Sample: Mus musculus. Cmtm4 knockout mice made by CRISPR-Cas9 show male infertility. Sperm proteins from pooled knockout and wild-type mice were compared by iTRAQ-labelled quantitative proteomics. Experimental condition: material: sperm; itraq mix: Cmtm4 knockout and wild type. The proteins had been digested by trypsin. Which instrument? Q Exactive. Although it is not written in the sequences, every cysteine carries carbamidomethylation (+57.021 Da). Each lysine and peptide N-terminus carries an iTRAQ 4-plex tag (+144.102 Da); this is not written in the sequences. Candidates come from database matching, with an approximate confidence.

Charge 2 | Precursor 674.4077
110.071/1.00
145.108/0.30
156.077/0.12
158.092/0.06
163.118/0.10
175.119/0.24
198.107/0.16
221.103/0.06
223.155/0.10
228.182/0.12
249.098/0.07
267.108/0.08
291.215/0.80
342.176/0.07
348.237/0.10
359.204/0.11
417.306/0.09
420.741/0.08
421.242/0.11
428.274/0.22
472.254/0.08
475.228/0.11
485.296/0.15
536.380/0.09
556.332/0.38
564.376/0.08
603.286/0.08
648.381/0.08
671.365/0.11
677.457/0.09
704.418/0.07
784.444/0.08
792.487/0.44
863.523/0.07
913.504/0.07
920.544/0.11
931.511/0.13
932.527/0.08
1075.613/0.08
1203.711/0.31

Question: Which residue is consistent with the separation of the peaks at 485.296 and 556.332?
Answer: The separation is 71.036, consistent with alanine (A) at residue mass 71.037.

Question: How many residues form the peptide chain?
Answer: A total of 8 residues.

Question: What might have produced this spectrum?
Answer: KFLDAGHK, very strong, 99%

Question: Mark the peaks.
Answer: imm H = 110.071, cleaved tag = 145.108, y1 = 291.215, b1 = 417.306, y2 = 428.274, y3 = 485.296, a2 = 536.380, y4 = 556.332, b2 = 564.376, y5 = 671.365, b3 = 677.457, y6 = 784.444, b4 = 792.487, b5 = 863.523, y7-H2O = 913.504, b6 = 920.544, y7 = 931.511